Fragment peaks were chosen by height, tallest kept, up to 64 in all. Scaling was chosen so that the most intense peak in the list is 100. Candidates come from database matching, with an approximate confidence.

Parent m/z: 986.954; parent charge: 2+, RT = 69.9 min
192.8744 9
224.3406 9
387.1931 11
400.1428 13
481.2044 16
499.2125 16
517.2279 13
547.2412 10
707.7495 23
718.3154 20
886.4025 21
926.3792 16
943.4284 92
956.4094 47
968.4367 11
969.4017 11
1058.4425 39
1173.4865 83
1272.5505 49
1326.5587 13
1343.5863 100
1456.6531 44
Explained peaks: 718.3154 is y10; 886.4025 is y12; 943.4284 is y13; 1058.4425 is y14; 1173.4865 is y15; 1272.5505 is y16; 1343.5863 is y17; 1456.6531 is y18; 517.2279 is b6; 1326.5587 is y17-17; 400.1428 is b5-18; 499.2125 is b6-18
Matches:
* TSDGGVIAVDDGPAGGGGGGSGGR (0.90)
Molecular formula: C77H125N27O34 | Theoretical neutral mass: 1971.8882 Da | Bonds covered: 8 of 23 | Organism: Chlamydomonas reinhardtii

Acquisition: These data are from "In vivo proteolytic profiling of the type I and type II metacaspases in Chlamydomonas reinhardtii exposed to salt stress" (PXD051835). This sample is of Chlamydomonas reinhardtii origin. The peptides come from proteins digested with trypsin. Note that the instrument was Q Exactive HF.